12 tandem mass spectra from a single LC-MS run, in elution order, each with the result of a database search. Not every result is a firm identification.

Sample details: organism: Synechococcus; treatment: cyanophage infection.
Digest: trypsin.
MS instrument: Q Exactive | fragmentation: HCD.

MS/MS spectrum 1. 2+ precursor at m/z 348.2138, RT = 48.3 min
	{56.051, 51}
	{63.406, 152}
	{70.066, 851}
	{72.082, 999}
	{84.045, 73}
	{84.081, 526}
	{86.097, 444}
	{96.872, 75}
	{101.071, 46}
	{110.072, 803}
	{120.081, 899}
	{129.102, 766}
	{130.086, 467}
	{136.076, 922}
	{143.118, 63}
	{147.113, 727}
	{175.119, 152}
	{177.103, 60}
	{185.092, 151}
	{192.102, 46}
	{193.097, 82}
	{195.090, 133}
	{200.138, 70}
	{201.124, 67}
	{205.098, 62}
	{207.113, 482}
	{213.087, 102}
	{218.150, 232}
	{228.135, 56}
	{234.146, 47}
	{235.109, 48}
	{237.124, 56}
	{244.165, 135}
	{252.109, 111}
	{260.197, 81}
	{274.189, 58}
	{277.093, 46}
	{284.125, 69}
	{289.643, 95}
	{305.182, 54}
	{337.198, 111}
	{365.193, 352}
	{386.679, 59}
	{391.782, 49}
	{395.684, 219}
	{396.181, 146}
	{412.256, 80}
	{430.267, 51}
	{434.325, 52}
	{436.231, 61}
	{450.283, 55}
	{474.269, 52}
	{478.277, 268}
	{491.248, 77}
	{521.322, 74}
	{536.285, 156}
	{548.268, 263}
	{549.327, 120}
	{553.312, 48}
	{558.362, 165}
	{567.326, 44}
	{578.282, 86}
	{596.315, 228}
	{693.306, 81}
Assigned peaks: 147.11: y1; 218.15: y2; 558.36: y6; 195.09: b2; 252.11: b3; 365.19: b4; 478.28: b5; 129.10: y1-H2O; 130.09: y1-NH3; 200.14: y2-H2O; 201.12: y2-NH3; 337.20: a4; 450.28: a5; 228.14: internal GGI; 84.08: K-NH3 immonium; 86.10: L/I immonium; 110.07: H immonium
Possible sequences:
- HGGILAK 0.99
Chemical formula: C31H54N10O8
Monoisotopic mass: 694.4126 Da
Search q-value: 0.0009
Neutral mass: 694.413 Da
Stretches of unproven order: none

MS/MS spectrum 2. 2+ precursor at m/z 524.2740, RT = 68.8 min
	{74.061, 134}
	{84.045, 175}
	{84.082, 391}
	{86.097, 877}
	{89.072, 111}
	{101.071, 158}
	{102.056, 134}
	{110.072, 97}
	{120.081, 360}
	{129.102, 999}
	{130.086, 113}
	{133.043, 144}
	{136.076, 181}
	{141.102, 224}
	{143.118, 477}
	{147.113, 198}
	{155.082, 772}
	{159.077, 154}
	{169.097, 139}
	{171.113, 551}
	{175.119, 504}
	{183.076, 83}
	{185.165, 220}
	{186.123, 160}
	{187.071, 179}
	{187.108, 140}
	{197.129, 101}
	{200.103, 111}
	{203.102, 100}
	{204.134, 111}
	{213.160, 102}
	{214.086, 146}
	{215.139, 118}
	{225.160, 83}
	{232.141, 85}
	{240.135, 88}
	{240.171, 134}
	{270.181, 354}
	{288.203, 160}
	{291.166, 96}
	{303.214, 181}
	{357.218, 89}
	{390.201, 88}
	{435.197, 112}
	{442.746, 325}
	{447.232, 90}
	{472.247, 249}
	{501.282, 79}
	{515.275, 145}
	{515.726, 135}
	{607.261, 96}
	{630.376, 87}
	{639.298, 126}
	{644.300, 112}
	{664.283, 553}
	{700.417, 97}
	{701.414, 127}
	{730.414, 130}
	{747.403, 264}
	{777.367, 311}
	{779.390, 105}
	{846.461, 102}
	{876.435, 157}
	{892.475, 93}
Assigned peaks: 175.12: y1; 447.23: y5; 607.26: y6; 664.28: y7; 777.37: y8; 876.44: y9; 171.11: b2; 270.18: b3; 143.12: a2; 86.10: L/I immonium; 133.04: C(cam) immonium
Possible sequences:
- AVVLGC(+57.02)GGSAR picked at isotope +1 0.99
Chemical formula: C42H75N15O14S
Monoisotopic mass: 1045.5339 Da
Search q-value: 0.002
Neutral mass: 1046.533 Da (M+1 peak)
Stretches of unproven order: A1-V2, G7-A10

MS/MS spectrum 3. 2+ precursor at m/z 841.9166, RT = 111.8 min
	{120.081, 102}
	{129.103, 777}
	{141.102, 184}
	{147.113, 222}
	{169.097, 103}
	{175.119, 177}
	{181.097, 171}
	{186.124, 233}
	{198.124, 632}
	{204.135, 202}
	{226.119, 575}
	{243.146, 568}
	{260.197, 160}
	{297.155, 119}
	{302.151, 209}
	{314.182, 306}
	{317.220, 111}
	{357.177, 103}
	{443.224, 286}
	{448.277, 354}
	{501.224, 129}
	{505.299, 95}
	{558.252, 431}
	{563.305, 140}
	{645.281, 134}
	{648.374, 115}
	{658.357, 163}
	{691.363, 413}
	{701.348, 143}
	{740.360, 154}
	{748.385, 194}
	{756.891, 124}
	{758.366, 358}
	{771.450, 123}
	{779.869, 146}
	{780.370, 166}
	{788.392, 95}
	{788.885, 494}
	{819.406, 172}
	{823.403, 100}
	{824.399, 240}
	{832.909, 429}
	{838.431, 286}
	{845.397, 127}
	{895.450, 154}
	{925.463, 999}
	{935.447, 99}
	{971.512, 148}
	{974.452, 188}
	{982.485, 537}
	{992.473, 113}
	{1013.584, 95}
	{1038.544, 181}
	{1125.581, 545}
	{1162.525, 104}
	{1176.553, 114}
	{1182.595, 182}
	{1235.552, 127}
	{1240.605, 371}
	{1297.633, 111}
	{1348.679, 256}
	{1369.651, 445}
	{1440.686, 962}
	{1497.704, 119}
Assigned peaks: 147.11: y1; 260.20: y2; 448.28: y4; 563.31: y5; 691.36: y7; 838.43: y8; 925.46: y9; 1038.54: y10; 1125.58: y11; 1240.61: y12; 1369.65: y13; 1440.69: y14; 243.15: b2; 314.18: b3; 443.22: b4; 558.25: b5; 645.28: b6; 758.37: b7; 845.40: b8; 992.47: b9; 1235.55: b12; 129.10: y1-H2O; 226.12: b2-NH3; 297.16: b3-NH3; 740.36: b7-H2O; 974.45: b9-H2O; 832.91: parent-H2O^2; 120.08: F immonium
Possible sequences:
- (+57.02)-GKAEDSISFGADSTLK 0.65
- GK(+57.02)AEDSISFGADSTLK 0.10
Positional isomers that this scan does not fully resolve.
Neutral mass: 1681.819 Da

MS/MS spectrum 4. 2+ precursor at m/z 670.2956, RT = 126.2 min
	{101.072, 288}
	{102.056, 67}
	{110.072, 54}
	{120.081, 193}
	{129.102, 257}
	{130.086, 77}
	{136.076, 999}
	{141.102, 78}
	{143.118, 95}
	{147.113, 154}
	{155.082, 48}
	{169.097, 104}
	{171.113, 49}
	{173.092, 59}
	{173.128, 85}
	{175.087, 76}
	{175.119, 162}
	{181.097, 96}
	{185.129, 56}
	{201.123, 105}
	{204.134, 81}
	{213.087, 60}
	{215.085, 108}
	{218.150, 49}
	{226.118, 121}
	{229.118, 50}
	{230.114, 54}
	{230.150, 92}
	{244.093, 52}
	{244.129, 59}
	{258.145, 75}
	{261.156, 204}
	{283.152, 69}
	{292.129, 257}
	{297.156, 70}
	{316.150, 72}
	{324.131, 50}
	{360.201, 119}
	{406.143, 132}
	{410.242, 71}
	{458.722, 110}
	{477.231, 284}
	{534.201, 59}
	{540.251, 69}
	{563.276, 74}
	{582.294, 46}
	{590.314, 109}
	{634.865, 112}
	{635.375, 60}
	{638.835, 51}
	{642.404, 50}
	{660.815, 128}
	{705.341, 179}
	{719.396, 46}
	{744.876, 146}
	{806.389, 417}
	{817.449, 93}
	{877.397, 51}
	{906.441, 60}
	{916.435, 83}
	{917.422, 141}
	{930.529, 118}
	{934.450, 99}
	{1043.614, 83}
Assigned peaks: 147.11: y1; 261.16: y2; 477.23: y4; 590.31: y5; 705.34: y6; 806.39: y7; 934.45: y8; 406.14: b3; 534.20: b4; 129.10: y1-H2O; 130.09: y1-NH3; 244.13: y2-NH3; 916.44: y8-H2O; 917.42: y8-NH3; 458.72: y8-H2O^2; 540.25: y9-H2O^2; 215.09: a2; 173.13: internal IS-CO; 201.12: internal IS; 229.12: internal DI; 230.11: internal QT; 244.09: internal EN; 292.13: internal YQ; 316.15: internal DIS; 101.07: Q immonium; 102.06: E immonium; 136.08: Y immonium
Possible sequences:
- C(+39.99)VYQTDISENK 0.70
Neutral mass: 1338.577 Da

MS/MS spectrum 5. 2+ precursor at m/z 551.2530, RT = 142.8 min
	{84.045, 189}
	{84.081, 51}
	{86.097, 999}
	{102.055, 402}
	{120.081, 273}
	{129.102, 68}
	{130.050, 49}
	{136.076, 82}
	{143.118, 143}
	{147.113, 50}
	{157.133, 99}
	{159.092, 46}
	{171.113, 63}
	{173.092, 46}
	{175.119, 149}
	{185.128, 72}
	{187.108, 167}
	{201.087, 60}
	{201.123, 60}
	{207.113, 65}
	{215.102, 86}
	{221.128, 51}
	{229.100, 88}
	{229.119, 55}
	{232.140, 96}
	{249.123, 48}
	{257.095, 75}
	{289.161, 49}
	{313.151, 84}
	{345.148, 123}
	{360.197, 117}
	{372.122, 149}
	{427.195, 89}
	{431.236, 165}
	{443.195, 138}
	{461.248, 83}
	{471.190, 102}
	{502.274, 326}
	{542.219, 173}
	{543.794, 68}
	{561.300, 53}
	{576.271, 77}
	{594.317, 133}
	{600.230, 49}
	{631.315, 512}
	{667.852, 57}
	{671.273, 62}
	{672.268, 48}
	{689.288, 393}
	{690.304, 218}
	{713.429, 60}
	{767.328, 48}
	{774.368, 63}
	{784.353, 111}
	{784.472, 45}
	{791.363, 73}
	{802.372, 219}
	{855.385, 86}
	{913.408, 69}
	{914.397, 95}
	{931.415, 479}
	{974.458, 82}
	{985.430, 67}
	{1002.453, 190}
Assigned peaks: 175.12: y1; 289.16: y2; 360.20: y3; 431.24: y4; 502.27: y5; 631.32: y6; 257.10: b2; 372.12: b3; 471.19: b4; 600.23: b5; 671.27: b6; 229.10: a2; 443.20: a4; 84.05: E-H2O immonium; 86.10: L/I immonium; 102.06: E immonium
Possible sequences:
- C(+39.99)IDVEAAANR 0.75
Neutral mass: 1100.491 Da

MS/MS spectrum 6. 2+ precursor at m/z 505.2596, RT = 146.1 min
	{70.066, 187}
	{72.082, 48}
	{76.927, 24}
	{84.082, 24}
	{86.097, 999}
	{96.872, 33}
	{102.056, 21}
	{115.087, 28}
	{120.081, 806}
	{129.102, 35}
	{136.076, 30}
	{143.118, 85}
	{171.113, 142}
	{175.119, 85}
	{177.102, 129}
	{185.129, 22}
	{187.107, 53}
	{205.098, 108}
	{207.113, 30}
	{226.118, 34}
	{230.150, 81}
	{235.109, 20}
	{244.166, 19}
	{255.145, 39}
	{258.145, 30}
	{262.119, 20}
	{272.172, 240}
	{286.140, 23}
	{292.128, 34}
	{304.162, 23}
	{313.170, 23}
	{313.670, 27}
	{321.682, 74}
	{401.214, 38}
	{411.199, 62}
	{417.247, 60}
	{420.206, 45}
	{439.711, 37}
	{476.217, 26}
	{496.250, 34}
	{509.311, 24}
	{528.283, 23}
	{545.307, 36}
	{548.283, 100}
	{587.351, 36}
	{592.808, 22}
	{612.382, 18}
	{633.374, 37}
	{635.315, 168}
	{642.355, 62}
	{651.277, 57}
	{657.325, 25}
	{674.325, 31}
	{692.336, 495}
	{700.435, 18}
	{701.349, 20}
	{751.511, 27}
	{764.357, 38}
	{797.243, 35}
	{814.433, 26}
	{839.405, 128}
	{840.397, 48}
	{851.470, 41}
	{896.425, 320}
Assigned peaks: 175.12: y1; 272.17: y2; 401.21: y3; 548.28: y4; 635.32: y5; 692.34: y6; 839.41: y7; 420.21: y7^2; 896.43: y8; 171.11: b2; 255.15: y2-NH3; 674.33: y6-H2O; 411.20: y7-H2O^2; 439.71: y8-H2O^2; 143.12: a2; 496.25: parent-H2O^2; 177.10: internal GF-CO; 205.10: internal GF; 207.11: internal SF-CO; 235.11: internal SF; 262.12: internal GFG; 292.13: internal FGS; 70.07: P immonium; 86.10: L/I immonium; 102.06: E immonium; 120.08: F immonium
Possible sequences:
- LGFGSFEPR 0.99
Chemical formula: C47H68N12O13
Monoisotopic mass: 1008.5029 Da
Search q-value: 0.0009
Neutral mass: 1008.505 Da
Stretches of unproven order: none

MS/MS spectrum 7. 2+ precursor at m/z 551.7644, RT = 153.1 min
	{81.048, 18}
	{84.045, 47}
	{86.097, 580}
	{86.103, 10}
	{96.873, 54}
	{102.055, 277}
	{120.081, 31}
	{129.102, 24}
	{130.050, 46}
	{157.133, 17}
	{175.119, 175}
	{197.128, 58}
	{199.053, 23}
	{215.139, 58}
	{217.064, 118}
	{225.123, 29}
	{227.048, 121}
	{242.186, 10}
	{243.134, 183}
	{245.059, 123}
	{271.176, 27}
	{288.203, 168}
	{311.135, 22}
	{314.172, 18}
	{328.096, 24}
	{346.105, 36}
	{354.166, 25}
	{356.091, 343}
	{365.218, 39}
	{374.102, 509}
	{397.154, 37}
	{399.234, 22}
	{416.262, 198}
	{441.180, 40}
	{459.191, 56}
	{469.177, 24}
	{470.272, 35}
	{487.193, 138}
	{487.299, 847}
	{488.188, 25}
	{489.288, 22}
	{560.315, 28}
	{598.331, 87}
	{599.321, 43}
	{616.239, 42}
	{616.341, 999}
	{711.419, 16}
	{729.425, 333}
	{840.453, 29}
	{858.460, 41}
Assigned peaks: 175.12: y1; 288.20: y2; 416.26: y3; 487.30: y4; 616.34: y5; 729.43: y6; 365.22: y6^2; 858.46: y7; 245.06: b2; 374.10: b3; 271.18: y2-NH3; 399.23: y3-NH3; 470.27: y4-NH3; 598.33: y5-H2O; 711.42: y6-H2O; 840.45: y7-H2O; 227.05: b2-H2O; 356.09: b3-H2O; 469.18: b4-H2O; 217.06: a2; 346.11: a3; 215.14: internal EL-CO; 225.12: internal EL-H2O; 243.13: internal EL; 314.17: internal LEA; 84.05: E-H2O immonium; 86.10: L/I immonium; 102.06: E immonium
Possible sequences:
- C(+39.99)TELEAQLR 0.75
Neutral mass: 1101.514 Da

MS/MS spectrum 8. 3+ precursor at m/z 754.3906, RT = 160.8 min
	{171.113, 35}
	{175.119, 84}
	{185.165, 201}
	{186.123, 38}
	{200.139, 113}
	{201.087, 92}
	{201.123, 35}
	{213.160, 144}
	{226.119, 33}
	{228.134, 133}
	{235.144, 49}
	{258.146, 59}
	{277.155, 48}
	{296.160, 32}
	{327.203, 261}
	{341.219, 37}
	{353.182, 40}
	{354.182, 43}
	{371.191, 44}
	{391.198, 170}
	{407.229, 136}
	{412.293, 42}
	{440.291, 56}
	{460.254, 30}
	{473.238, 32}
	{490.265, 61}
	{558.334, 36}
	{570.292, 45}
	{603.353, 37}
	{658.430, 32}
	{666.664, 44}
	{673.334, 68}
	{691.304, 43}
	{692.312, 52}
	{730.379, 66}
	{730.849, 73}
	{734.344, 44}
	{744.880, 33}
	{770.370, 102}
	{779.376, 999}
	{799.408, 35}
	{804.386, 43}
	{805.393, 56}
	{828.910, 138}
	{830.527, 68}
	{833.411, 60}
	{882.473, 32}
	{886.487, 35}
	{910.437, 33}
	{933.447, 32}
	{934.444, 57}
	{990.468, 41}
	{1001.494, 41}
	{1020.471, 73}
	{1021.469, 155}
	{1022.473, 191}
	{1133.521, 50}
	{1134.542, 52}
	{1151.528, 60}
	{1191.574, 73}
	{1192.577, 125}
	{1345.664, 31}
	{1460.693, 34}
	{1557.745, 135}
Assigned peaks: 407.23: y3; 570.29: y4; 1001.49: y8; 1345.66: y12; 673.33: y12^2; 1460.69: y13; 730.85: y13^2; 1557.75: y14; 779.38: y14^2; 828.91: y15^2; 910.44: y16^2; 213.16: b2; 327.20: b3; 440.29: b4; 603.35: b5; 770.37: y14-H2O^2; 185.17: a2; 412.29: a4; 200.14: internal LN-CO; 201.12: internal SL; 228.13: internal LN; 258.15: internal EK; 277.16: internal LY; 341.22: internal LNL; 391.20: internal NLY; 490.27: internal NLYV
Possible sequences:
- VLNLYVPN(+0.98)GSSLSSEKYPYK picked at isotope +2 0.85
Chemical formula: C104H159N23O33
Monoisotopic mass: 2258.1471 Da
Neutral mass: 2260.150 Da (M+2 peak)
Stretches of unproven order: V1-L2, G9-L12, S13-K16, P18-K20

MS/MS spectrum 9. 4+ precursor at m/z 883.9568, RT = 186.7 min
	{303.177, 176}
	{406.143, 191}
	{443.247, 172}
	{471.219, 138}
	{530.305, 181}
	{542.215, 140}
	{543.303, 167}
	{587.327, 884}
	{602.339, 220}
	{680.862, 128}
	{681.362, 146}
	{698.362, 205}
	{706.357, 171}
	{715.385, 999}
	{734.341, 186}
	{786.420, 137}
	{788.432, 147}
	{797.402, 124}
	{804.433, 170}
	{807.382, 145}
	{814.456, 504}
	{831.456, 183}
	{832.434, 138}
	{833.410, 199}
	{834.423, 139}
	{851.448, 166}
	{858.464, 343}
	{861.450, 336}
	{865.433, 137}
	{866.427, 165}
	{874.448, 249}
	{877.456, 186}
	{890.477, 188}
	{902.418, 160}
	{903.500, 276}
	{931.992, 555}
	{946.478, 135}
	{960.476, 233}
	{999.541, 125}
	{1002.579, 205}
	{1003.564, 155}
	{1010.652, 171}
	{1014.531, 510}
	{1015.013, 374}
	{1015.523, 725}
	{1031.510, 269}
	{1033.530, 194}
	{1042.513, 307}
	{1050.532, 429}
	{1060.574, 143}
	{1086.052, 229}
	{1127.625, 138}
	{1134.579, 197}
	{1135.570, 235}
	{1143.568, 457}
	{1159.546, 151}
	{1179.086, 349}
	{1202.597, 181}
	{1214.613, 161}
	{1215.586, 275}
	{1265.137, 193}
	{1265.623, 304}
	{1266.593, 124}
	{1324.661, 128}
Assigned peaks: no ion series assigned
Possible sequences: no peptide assigned
Neutral mass: 3531.798 Da

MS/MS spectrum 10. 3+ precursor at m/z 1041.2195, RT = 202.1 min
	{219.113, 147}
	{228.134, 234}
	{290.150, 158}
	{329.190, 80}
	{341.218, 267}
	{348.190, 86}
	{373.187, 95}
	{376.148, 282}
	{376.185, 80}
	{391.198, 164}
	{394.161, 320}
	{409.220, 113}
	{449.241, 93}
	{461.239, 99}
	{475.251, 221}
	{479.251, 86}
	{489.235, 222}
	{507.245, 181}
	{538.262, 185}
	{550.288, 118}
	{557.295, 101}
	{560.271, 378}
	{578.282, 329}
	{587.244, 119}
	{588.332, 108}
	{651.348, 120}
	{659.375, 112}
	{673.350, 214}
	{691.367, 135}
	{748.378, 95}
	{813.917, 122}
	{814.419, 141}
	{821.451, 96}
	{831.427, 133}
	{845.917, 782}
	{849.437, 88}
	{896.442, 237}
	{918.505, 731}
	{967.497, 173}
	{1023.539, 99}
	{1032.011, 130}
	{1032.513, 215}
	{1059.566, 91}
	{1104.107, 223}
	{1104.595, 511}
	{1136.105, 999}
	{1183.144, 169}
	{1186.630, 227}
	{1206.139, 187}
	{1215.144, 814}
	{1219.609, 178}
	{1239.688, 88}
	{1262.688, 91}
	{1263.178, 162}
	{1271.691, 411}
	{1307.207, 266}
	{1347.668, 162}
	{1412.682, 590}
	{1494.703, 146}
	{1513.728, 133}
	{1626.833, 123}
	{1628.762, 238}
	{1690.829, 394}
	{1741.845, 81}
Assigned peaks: 376.19: y3; 475.25: y4; 588.33: y5; 659.38: y6; 1059.57: y10; 1023.54: y20^2; 1136.11: y23^2; 1186.63: y24^2; 1215.14: y25^2; 1271.69: y26^2; 1307.21: y27^2; 394.16: b3; 507.25: b4; 578.28: b5; 691.37: b6; 748.38: b7; 849.44: b8; 1104.11: y23-CH4SO^2; 1183.14: y25-CH4SO^2; 1206.14: y25-H2O^2; 1239.69: y26-CH4SO^2; 1262.69: y26-H2O^2; 1263.18: y26-NH3^2; 376.15: b3-H2O; 489.24: b4-H2O; 560.27: b5-H2O; 673.35: b6-H2O; 831.43: b8-H2O; 479.25: a4; 550.29: a5; 228.13: internal NL; 348.19: internal YLA; 449.24: internal TYLA
Possible sequences:
- ETYLALGTPGASVAAGVNLM(+15.99)KDTALAIVNDK picked at isotope +2 0.80
- ETYLALGTP(+15.99)GASVAAGVNLMKDTALAIVNDK picked at isotope +2 0.05
Positional isomers that this scan does not fully resolve.
Neutral mass: 3120.637 Da (M+2 peak)

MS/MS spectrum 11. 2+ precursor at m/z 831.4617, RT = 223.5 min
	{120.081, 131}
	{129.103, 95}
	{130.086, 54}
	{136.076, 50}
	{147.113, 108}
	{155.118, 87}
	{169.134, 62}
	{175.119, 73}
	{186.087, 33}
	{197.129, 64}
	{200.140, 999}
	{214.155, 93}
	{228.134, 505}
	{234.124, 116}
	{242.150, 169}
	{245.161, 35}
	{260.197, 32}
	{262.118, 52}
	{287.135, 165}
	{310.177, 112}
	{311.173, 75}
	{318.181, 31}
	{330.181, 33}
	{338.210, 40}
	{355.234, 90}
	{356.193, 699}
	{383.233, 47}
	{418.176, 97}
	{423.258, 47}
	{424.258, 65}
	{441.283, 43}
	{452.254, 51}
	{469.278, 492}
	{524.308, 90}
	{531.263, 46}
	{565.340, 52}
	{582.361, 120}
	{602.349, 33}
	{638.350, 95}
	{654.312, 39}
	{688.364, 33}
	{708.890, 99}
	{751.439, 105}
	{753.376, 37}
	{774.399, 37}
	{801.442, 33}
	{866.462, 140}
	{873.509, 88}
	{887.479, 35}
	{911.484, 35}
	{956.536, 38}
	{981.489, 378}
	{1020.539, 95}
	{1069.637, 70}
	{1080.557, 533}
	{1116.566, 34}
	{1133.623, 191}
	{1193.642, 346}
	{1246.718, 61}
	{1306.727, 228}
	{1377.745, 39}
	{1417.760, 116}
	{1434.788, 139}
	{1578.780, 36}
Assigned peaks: 147.11: y1; 310.18: y2; 423.26: y3; 524.31: y4; 638.35: y5; 751.44: y6; 866.46: y7; 981.49: y8; 1080.56: y9; 1193.64: y10; 1306.73: y11; 1434.79: y12; 228.13: b2; 356.19: b3; 469.28: b4; 582.36: b5; 911.48: b8; 129.10: y1-H2O; 130.09: y1-NH3; 1417.76: y12-NH3; 708.89: y12-H2O^2; 452.25: b4-NH3; 565.34: b5-NH3; 200.14: a2; 441.28: a4; 214.16: internal IQ-CO; 242.15: internal IQ; 355.23: internal IQL; 136.08: Y immonium
Possible sequences:
- (+57.02)-GIQLLVDDLNTLYK 0.70
Neutral mass: 1660.909 Da

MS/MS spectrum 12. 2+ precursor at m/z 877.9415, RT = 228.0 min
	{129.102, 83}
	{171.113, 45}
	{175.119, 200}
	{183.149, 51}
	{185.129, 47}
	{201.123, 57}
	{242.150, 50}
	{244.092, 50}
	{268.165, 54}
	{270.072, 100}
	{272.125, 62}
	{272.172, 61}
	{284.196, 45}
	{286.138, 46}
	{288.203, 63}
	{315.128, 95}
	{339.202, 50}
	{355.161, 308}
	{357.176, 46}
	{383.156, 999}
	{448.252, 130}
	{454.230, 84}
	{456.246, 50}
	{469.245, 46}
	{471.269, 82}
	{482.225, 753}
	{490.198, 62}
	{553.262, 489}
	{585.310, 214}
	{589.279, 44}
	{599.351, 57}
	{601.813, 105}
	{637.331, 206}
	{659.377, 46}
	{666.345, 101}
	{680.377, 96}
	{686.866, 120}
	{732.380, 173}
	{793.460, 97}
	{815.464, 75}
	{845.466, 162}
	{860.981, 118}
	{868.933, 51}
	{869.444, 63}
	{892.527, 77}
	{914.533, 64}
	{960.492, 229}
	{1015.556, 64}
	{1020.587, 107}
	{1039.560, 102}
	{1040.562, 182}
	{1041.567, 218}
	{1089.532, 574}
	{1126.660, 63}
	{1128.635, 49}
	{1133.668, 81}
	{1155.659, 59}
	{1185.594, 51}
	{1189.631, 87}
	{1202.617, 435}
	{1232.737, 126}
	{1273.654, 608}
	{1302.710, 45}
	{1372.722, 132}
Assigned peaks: 175.12: y1; 448.25: y4; 585.31: y5; 732.38: y6; 845.47: y7; 960.49: y8; 1089.53: y9; 1202.62: y10; 601.81: y10^2; 1273.65: y11; 637.33: y11^2; 1372.72: y12; 686.87: y12^2; 270.07: b3; 383.16: b4; 482.23: b5; 553.26: b6; 666.35: b7; 1185.59: y10-NH3; 355.16: a4; 454.23: a5; 868.93: parent-H2O^2; 171.11: internal GL; 185.13: internal AI; 284.20: internal LVA
Possible sequences:
- DN(-17.03)GLVAIEDLFHTTAR 0.70
Neutral mass: 1753.868 Da